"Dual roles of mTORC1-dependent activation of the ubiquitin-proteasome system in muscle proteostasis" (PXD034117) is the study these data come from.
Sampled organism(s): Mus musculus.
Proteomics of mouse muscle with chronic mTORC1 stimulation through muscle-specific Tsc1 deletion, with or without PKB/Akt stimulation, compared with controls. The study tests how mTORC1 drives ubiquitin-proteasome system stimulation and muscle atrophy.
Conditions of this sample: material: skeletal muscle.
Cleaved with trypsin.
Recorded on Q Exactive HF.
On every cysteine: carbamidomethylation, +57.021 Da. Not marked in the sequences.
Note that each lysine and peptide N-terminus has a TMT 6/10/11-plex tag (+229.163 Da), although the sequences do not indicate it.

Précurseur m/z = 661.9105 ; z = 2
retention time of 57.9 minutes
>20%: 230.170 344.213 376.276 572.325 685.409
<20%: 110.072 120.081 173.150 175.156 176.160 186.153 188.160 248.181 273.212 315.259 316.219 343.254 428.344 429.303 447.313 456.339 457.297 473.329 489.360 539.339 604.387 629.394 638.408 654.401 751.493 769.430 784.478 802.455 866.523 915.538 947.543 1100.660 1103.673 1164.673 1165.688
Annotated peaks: 376.28 = y1, 539.34 = y2, 638.41 = y3, 751.49 = y4, 866.52 = y5, 344.21 = b1, 457.30 = b2, 572.33 = b3, 685.41 = b4, 784.48 = b5, 947.54 = b6, 316.22 = a1, 429.30 = a2, 230.17 = tag ion
Top candidate: NIDLVYK (0.99)
Modifications: only the fixed ones; Chemical formula: C56[13C]8H105N11[15N]2O16; Precursor error: +4.0 ppm; Share of listed intensity explained: 63%; Bond coverage: 6 of 6; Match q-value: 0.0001; Protein: Cytoplasmic dynein 1 light intermediate chain 1 (Dync1li1, Q8R1Q8); Position in protein: 292-298; Neutral mass: 1321.806 Da; Order taken from the database: none